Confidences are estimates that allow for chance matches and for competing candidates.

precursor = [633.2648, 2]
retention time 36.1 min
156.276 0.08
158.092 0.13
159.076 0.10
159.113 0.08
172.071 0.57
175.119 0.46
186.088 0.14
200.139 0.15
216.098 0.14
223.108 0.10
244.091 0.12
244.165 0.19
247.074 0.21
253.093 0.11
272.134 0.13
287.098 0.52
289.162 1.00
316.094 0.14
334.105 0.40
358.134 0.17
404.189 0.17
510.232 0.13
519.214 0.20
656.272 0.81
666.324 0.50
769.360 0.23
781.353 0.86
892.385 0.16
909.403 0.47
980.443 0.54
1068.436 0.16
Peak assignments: [(175.12, "y1"), (289.16, "y2"), (404.19, "y3"), (519.21, "y4"), (656.27, "y5"), (769.36, "y6"), (334.11, "b3"), (158.09, "y1-NH3"), (272.13, "y2-NH3"), (316.09, "b3-H2O")]
Likeliest peptide: M[Oxidation]ADYIHDDNR
Posterior probability: 99%
Molecular formula: C51H76N16O20S; Theoretical neutral mass: 1264.5143 Da; Precursor mass error: +0.6 ppm; Intensity explained: 40%; Bonds covered: 7 of 9; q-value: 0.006; Measured neutral mass: 1264.515 Da; Residues the ladder does not order: M1-D3

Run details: The peptides result from digestion with trypsin. For these measurements the instrument was Q Exactive.